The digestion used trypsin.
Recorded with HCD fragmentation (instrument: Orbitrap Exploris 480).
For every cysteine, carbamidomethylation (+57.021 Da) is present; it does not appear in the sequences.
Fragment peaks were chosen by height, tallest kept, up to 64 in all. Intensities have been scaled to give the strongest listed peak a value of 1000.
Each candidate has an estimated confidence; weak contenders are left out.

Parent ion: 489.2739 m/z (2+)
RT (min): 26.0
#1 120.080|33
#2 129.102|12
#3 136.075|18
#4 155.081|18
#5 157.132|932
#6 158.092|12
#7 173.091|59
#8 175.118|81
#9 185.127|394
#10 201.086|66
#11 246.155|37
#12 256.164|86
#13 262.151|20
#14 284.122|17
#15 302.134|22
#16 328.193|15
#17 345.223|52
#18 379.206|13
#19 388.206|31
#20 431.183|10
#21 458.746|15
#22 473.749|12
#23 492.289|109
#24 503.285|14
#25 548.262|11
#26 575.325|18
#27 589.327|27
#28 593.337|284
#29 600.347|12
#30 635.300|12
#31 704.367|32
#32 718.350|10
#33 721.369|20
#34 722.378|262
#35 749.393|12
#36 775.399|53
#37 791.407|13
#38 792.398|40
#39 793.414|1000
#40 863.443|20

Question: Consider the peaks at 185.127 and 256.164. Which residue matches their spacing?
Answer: Gap 71.037: alanine (A), residue mass 71.037.

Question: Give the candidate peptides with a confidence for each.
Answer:
1. AIAETFVAR	high, 99%

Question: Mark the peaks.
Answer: Imm-F (120.080) | a2 (157.132) | y1-NH3 (158.092) | internal AE-CO (173.091) | y1 (175.118) | b2 (185.127) | internal AE (201.086) | y2 (246.155) | b3 (256.164) | internal AET-H2O (284.122) | internal AET (302.134) | y3-NH3 (328.193) | y3 (345.223) | y7-H2O²⁺ (388.206) | y4 (492.289) | y5-H2O (575.325) | y5 (593.337) | y6-H2O (704.367) | y6 (722.378) | y7-H2O (775.399) | y7 (793.414)

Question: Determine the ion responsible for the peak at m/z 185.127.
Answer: m/z 185.127 is identified as b2, representing the first 2 residues (AI), charge 1+.